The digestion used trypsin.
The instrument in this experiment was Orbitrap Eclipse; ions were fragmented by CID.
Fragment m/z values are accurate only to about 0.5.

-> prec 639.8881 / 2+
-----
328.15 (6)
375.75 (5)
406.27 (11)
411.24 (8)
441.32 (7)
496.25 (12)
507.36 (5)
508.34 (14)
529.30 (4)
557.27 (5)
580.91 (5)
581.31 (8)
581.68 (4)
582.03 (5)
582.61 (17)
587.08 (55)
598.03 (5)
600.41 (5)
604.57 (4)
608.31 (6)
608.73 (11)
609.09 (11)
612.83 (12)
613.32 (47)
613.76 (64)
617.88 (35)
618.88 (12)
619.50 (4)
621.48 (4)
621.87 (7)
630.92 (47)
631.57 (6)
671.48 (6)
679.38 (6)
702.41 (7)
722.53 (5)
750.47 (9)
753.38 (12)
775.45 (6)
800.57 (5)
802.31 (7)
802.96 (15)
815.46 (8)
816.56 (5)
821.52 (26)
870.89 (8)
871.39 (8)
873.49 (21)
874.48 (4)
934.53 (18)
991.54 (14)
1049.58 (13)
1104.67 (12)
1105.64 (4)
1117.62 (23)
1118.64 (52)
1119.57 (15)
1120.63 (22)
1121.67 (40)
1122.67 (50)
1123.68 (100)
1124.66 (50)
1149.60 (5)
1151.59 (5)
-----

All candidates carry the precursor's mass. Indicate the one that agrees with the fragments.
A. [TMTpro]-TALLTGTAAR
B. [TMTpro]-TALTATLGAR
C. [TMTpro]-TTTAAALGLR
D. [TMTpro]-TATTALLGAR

Choice C, [TMTpro]-TTTAAALGLR. The b and y ion matches total 4 for A, 4 for B, 13 for C and 8 for D.

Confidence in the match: confident
Peak annotations: {"y_5": 529.30, "y_6": 600.41, "y_7": 671.48, "y_9": 873.49, "b_1": 406.27, "b_2": 507.36, "b_3": 608.31, "b_4": 679.38, "b_5": 750.47, "b_6": 821.52, "b_7": 934.53, "b_8": 991.54, "b_9": 1104.67, "y_3-NH3": 328.15, "y_4-NH3": 441.32, "precursor-H2O^2": 630.92, "y_9 13C": 874.48, "b_9 13C": 1105.64}